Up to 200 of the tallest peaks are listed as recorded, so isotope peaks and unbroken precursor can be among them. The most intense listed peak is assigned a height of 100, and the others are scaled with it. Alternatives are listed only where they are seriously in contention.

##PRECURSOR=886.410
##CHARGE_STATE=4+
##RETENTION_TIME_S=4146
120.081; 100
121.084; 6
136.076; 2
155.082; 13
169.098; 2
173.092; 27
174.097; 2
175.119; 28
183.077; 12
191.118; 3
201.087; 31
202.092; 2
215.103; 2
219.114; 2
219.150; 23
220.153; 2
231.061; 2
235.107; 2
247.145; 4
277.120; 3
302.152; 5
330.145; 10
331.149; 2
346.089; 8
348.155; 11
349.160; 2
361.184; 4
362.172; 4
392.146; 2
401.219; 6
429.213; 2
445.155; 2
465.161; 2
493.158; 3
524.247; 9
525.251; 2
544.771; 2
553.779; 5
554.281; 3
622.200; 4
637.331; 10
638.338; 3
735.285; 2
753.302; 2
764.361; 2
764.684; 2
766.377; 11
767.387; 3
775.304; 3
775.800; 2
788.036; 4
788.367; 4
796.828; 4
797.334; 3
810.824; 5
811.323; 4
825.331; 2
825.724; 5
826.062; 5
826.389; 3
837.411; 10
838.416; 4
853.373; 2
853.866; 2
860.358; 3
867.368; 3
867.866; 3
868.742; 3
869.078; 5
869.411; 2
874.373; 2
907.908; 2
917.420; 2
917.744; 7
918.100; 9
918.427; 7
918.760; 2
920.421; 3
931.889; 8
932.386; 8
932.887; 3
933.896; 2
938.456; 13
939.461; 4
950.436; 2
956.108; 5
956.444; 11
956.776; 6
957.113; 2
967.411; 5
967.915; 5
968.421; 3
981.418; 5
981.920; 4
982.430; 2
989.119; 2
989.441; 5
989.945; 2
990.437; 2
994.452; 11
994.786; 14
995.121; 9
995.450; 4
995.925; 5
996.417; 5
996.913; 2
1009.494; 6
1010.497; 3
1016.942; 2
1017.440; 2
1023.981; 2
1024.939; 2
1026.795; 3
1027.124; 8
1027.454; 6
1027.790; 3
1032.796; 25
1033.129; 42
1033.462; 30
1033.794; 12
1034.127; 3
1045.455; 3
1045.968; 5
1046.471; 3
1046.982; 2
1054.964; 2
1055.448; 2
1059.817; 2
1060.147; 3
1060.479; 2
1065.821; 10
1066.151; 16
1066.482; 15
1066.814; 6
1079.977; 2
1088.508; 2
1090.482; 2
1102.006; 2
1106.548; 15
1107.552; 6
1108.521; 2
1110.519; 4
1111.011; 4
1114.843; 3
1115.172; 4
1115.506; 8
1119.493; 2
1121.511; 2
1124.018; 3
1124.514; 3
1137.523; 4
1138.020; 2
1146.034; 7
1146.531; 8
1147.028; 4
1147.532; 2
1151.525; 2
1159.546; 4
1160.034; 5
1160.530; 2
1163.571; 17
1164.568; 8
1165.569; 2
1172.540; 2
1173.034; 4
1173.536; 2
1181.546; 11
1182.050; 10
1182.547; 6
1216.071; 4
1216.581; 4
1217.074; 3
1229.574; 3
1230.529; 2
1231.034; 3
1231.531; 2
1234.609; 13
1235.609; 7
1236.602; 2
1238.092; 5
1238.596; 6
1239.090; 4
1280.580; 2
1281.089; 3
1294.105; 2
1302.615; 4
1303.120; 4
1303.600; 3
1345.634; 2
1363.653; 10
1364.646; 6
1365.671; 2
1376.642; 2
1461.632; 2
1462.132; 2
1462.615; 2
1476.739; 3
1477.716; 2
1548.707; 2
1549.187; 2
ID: unidentified
Measured neutral mass: 3541.611 Da

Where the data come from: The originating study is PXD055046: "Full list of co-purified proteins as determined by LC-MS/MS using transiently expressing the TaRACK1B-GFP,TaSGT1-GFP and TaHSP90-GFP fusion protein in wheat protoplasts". Sample from Triticum aestivum. GFP-tagged wheat proteins TaRACK1B, TaSGT1 and TaHSP90 were transiently expressed in wheat protoplasts and immunoprecipitated to identify their co-purifying interacting proteins by LC-MS/MS. Each run holds the pull-down of one bait protein. Sample conditions: material: protoplasts; genotype: transient expression of TaSGT1-GFP; treatment: bait TaSGT1-GFP; time: 16 h after transfection; extract: immunoprecipitation eluate. The digestion used trypsin. The technique used to fragment the peptides was HCD.